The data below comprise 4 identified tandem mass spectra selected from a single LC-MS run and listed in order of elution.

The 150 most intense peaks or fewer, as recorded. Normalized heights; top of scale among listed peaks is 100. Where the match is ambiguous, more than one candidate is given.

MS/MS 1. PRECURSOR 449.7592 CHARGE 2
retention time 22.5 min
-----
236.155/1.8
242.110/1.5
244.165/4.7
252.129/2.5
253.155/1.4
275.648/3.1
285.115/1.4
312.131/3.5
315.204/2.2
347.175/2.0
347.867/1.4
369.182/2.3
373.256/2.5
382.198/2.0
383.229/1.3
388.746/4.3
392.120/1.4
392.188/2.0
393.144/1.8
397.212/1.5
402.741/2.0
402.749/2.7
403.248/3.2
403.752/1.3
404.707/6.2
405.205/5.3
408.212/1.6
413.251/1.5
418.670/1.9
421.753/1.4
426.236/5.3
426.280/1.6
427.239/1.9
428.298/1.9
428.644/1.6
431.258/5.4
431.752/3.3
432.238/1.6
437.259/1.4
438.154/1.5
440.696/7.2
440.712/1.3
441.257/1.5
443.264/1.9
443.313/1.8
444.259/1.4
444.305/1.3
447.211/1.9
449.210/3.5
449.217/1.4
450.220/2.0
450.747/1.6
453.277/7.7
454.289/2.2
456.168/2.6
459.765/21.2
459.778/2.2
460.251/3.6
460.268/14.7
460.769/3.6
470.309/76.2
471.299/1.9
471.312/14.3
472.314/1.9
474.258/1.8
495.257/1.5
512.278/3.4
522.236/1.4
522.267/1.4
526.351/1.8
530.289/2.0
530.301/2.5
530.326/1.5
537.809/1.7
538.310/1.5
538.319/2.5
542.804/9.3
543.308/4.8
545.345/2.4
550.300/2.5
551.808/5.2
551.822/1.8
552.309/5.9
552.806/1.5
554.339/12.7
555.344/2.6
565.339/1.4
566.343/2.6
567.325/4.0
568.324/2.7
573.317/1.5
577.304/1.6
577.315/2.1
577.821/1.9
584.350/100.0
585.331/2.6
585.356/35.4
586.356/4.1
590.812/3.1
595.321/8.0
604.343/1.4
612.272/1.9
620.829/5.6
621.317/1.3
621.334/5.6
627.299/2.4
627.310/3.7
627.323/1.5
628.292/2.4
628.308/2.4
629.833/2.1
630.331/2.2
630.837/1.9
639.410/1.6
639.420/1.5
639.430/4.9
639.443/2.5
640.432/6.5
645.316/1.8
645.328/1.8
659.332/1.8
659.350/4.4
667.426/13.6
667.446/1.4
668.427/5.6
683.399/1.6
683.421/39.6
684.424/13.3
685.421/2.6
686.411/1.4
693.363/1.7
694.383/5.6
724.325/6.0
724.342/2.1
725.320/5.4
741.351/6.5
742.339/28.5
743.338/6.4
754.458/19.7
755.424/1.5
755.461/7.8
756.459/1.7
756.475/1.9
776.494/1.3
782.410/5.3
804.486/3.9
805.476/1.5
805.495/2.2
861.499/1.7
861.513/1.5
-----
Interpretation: GSAVNPVVR (high)
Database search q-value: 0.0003
Peak annotations:
373.256 → y3
453.277 → y4-NH3
470.309 → y4
471.312 → y4 isotope
472.314 → y4 2nd isotope
567.325 → y5-NH3
568.324 → y5-NH3 isotope
584.350 → y5
585.356 → y5 isotope
586.356 → y5 2nd isotope
683.421 → y6
684.424 → y6 isotope
685.421 → y6 2nd isotope
754.458 → y7
755.461 → y7 isotope
756.459 → y7 2nd isotope

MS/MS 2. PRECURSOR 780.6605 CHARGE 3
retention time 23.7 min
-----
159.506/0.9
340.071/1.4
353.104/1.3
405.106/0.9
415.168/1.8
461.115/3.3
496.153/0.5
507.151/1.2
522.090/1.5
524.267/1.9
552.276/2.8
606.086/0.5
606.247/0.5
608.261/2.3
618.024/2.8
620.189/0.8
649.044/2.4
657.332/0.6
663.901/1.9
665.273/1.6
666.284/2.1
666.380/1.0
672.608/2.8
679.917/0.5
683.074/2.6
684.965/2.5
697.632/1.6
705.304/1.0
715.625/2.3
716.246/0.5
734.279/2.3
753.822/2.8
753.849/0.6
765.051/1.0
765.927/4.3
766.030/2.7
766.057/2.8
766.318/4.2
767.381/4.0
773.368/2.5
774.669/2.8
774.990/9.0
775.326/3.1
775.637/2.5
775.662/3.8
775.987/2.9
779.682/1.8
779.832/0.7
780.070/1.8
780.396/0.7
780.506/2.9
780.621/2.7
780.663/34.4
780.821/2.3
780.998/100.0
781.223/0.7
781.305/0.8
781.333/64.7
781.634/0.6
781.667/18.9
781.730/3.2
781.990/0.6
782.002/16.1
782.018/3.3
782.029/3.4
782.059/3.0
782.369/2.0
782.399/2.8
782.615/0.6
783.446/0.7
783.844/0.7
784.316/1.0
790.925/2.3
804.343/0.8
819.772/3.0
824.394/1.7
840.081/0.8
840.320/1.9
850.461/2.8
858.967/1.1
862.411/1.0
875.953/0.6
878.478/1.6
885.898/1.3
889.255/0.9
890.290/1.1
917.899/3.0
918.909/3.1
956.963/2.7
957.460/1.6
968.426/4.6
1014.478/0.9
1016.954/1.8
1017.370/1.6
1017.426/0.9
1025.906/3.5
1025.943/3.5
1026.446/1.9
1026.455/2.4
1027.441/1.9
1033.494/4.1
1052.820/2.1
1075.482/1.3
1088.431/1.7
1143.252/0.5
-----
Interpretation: C[Carbamidomethyl]EDTNLTHRSDDNEETFEK (fairly high)
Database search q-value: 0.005
Peak annotations:
405.106 → b3
524.267 → y4
620.189 → b5
665.273 → b11++
716.246 → b6-NH3
753.822 → y12++
774.990 → p-NH3+++
775.326 → p-NH3+++ isotope
775.662 → p-NH3+++ 2nd isotope
804.343 → y13++
917.899 → y15++
968.426 → y16++
1016.954 → y17-H2O++
1017.426 → y17-NH3++
1025.943 → y17++
1026.446 → y17++ isotope
1088.431 → b18-H2O++

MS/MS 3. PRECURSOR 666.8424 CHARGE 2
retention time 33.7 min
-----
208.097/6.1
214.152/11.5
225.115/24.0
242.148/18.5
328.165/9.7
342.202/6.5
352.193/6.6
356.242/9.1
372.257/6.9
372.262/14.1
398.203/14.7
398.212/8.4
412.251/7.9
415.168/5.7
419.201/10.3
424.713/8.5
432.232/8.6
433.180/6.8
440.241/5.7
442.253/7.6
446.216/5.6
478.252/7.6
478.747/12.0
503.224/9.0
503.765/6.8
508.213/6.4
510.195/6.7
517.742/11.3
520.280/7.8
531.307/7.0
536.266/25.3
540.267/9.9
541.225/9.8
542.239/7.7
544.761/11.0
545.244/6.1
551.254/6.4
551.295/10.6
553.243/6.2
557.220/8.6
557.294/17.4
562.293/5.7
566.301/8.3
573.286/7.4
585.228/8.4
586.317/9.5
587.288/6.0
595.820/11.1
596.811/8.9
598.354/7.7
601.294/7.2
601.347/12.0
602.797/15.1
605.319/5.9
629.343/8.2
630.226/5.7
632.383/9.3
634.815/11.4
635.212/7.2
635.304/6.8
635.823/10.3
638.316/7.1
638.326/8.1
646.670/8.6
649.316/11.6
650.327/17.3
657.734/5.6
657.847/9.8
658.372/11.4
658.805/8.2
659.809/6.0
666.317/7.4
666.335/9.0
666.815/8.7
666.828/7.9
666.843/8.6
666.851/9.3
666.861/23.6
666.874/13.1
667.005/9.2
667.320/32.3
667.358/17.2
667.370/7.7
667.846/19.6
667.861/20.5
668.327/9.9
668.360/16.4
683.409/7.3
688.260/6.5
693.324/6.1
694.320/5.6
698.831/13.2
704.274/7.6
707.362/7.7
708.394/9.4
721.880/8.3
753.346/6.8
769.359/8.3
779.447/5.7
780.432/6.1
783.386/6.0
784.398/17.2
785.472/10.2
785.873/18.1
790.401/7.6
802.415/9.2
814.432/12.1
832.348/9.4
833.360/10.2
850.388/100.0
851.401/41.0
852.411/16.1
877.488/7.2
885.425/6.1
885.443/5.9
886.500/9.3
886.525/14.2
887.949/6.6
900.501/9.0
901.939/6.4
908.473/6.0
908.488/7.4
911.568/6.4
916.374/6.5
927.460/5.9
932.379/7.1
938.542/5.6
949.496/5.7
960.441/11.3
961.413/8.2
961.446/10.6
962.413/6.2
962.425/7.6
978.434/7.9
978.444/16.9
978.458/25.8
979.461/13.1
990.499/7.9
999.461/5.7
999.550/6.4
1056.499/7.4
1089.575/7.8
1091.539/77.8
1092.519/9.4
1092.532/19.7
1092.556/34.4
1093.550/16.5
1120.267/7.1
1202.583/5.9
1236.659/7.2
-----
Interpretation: IQLQPDNVDYK (high)
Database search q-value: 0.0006
Peak annotations:
214.152 → a2
242.148 → b2
541.225 → int PDNVD
601.294 → y10-H2O++
638.316 → y5
657.847 → p-H2O++
666.843 → p++
753.346 → y6
833.360 → y7-NH3
850.388 → y7
908.488 → b8
960.441 → y8-H2O
961.413 → y8-NH3
961.446 → y8-H2O isotope
962.413 → y8-NH3 isotope
962.425 → y8-NH3 isotope
978.458 → y8
979.461 → y8 isotope
1091.539 → y9
1202.583 → y10-NH3

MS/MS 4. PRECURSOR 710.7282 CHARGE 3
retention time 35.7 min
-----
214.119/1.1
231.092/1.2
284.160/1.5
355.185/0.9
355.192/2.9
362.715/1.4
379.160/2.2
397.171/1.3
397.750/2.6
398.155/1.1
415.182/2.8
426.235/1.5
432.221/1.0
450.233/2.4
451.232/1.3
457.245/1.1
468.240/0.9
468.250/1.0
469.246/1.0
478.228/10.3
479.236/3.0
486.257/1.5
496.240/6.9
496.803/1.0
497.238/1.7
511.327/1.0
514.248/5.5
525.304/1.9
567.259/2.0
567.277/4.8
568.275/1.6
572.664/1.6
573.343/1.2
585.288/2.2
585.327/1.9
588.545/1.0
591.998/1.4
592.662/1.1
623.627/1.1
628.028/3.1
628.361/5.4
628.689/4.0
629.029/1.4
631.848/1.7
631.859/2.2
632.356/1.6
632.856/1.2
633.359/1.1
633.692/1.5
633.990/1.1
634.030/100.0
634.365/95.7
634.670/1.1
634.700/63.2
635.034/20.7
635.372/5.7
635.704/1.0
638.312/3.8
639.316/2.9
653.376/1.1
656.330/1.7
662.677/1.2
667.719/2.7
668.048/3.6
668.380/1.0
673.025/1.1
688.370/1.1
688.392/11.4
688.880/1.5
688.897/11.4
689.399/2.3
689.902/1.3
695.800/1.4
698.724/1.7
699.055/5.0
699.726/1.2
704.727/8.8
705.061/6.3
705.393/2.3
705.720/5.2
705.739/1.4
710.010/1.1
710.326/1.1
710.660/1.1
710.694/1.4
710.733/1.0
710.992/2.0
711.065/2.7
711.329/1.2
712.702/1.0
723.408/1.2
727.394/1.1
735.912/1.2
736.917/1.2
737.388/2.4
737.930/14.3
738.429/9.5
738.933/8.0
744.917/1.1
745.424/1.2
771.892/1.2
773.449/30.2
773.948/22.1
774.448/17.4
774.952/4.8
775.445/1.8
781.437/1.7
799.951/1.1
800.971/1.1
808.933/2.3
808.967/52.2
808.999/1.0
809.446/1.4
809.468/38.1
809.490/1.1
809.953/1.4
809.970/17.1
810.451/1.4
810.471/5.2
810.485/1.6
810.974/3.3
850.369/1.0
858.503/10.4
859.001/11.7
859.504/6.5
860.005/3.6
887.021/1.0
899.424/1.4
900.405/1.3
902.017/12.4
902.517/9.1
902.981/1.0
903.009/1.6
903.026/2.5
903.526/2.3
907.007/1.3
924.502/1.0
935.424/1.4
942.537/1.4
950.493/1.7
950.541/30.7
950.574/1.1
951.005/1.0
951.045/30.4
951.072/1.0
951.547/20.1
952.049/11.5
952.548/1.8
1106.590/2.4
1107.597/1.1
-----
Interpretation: ETPSVAAVIRPTQGPAVATHK (high)
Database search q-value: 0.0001
Peak annotations:
284.160 → int PSV
397.171 → b4-H2O
415.182 → b4
426.235 → int PSVAA
486.257 → a5
496.240 → b5-H2O
497.238 → b5-H2O isotope
514.248 → b5
525.304 → int PSVAAV
567.277 → b6-H2O
568.275 → b6-H2O isotope
585.288 → b6
631.848 → y12++
632.356 → y12++ isotope
632.856 → y12++ 2nd isotope
633.359 → y12++ 3rd isotope
634.030 → y19+++
634.365 → y19+++ isotope
634.700 → y19+++ 2nd isotope
635.034 → y19+++ 3rd isotope
638.312 → b7-H2O
639.316 → b7-H2O isotope
656.330 → b7
688.392 → y13++
688.897 → y13++ isotope
689.399 → y13++ 2nd isotope
689.902 → y13++ 3rd isotope
704.727 → p-H2O+++
705.061 → p-H2O+++ isotope
705.393 → p-H2O+++ 2nd isotope
723.408 → y7
737.388 → b8-H2O
737.930 → y14++
738.429 → y14++ isotope
738.933 → y14++ 2nd isotope
773.449 → y15++
773.948 → y15++ isotope
774.448 → y15++ 2nd isotope
774.952 → y15++ 3rd isotope
799.951 → y16-H2O++
808.967 → y16++
809.468 → y16++ isotope
809.970 → y16++ 2nd isotope
810.471 → y16++ 3rd isotope
858.503 → y17++
859.001 → y17++ isotope
859.504 → y17++ 2nd isotope
860.005 → y17++ 3rd isotope
902.017 → y18++
902.517 → y18++ isotope
903.026 → y18++ 2nd isotope
903.526 → y18++ 3rd isotope
950.541 → y19++
951.045 → y19++ isotope
951.547 → y19++ 2nd isotope
952.049 → y19++ 3rd isotope
1106.590 → y11
1107.597 → y11 isotope

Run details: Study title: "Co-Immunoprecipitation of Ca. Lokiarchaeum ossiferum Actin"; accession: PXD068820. Species: Candidatus Lokiarchaeum ossiferum. The study asks which proteins interact with the archaeal actin homologue (Lokiactin) in the Asgard archaeon Candidatus Lokiarchaeum ossiferum, as part of work on actin-dependent protrusion dynamics and crawling motility. Formaldehyde-crosslinked enrichment cultures were lysed, and Lokiactin complexes were immunoprecipitated with an anti-Lokiactin antibody, with IgG beads as the negative control, in replicate pull-downs. Recorded for this sample: material: formaldehyde-crosslinked cell lysate; treatment: anti-Lokiactin antibody pull-down; extract: immunoprecipitation, on-bead digest. Protease for the digest: trypsin. MS used: timsTOF HT.